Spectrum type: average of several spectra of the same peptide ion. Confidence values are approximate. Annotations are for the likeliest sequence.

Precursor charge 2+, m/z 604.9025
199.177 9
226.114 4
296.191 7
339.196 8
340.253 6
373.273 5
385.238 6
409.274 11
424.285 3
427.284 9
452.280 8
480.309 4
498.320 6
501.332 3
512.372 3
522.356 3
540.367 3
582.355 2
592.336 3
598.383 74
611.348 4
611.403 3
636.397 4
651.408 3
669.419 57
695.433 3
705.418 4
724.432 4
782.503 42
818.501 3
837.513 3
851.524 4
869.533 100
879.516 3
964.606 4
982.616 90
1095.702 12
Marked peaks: 199.177 a2+; 226.114 PQ internal; 339.196 PQL internal; 340.253 b3+; 373.273 y3+; 385.238 LSLA internal; 409.274 b4-H2O+; 427.284 b4+; 452.280 PQLI internal; 501.332 y4+; 512.372 a5+; 522.356 b5-H2O+; 540.367 b5+; 598.383 y5+; 611.403 b6+; 669.419 y6+; 782.503 y7+; 818.501 b8-H2O+; 851.524 y8-H2O+; 869.533 y8+; 964.606 y9-H2O+; 982.616 y9+; 1095.702 y10+
Assignment: ILLSLAPQLIK
Probability correct: 0.99
Modifications: none | Calculated mass: 1207.7904 Da | Intensity explained: 90% | Bonds covered: 8 of 10 | Stretches of unproven order: L9-K11

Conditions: Sample organism: Zea mays. The fragmentation method was CID.